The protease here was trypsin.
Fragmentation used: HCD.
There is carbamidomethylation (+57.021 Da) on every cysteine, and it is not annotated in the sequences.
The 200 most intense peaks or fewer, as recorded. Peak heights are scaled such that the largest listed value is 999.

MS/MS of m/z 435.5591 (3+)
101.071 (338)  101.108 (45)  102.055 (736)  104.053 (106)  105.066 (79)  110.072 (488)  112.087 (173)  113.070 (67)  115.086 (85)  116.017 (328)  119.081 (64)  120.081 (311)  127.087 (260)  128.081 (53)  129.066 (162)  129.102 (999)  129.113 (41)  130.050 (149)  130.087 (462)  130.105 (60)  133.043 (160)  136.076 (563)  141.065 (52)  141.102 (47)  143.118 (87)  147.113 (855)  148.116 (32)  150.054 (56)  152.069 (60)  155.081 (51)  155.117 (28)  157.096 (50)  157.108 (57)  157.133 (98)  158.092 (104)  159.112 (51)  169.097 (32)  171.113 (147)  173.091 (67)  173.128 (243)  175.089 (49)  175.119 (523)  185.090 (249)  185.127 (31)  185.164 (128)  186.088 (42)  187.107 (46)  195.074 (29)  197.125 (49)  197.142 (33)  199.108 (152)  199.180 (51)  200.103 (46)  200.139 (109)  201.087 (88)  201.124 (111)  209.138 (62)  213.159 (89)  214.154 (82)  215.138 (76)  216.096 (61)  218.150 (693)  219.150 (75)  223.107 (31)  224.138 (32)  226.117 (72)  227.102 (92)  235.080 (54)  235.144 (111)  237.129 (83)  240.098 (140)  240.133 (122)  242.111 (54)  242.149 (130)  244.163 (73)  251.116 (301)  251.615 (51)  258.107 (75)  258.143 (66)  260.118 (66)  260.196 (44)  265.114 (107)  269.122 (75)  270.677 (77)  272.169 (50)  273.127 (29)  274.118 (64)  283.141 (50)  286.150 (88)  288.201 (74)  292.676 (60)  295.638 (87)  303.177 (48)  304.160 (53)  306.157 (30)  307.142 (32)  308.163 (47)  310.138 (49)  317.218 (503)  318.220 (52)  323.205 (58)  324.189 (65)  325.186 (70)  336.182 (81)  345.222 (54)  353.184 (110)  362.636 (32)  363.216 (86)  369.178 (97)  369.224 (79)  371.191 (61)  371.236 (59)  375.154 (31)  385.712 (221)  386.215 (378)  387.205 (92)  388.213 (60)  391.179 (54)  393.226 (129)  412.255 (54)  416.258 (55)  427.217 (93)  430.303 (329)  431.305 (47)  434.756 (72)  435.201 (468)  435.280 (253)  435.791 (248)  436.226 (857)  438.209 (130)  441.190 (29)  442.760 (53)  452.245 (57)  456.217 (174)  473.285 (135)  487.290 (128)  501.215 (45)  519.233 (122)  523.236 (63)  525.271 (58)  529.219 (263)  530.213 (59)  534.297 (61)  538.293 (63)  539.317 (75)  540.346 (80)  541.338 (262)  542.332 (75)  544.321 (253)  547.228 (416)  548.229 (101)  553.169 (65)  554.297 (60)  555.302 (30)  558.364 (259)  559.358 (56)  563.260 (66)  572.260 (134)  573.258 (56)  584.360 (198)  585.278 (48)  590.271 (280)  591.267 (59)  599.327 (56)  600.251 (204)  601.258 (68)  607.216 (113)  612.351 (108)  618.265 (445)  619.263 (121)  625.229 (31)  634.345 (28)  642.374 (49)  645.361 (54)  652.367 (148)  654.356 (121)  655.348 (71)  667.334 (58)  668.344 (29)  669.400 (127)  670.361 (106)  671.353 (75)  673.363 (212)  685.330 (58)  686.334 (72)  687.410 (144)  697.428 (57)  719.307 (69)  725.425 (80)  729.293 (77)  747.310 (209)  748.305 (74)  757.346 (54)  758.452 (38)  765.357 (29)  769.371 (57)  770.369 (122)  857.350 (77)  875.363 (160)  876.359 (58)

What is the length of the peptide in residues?
The peptide has 11 residues.

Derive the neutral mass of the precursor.
The expression (m/z − 1.00728) × 3 evaluates to 1303.655 Da.

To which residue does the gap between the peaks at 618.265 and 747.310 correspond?
Measured gap 129.045 versus residue mass 129.043: a match to glutamate (E).

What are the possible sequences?
ERTCAEQIVAK
P(correct): 99%

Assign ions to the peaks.
immonium Q 101.071
immonium K 101.108
a1 102.055
immonium R-NH3 112.087
y1-H2O 129.102
immonium R 129.113
y1-NH3 130.087
immonium C(cam) 133.043
y1 147.113
y1 isotope 148.116
y3++ 159.112
y2-H2O 200.139
y2-NH3 201.124
y2 218.150
b4-H2O++ 265.114
b2-NH3 269.122
b4++ 274.118
b2 286.150
y3 317.218
y3 isotope 318.220
internal EQI-H2O 353.184
internal EQI 371.191
b3 387.205
internal QIVA 412.255
y4 430.303
y4 isotope 431.305
a4 519.233
b4-H2O 529.219
y5-NH3 541.338
b4 547.228
b4 isotope 548.229
y5 558.364
a5 590.271
b5-H2O 600.251
b5-H2O isotope 601.258
b5 618.265
b5 isotope 619.263
y6-H2O 669.400
y6 687.410
b6-H2O 729.293
b6 747.310
y7 758.452
b7-H2O 857.350
b7 875.363
b7 isotope 876.359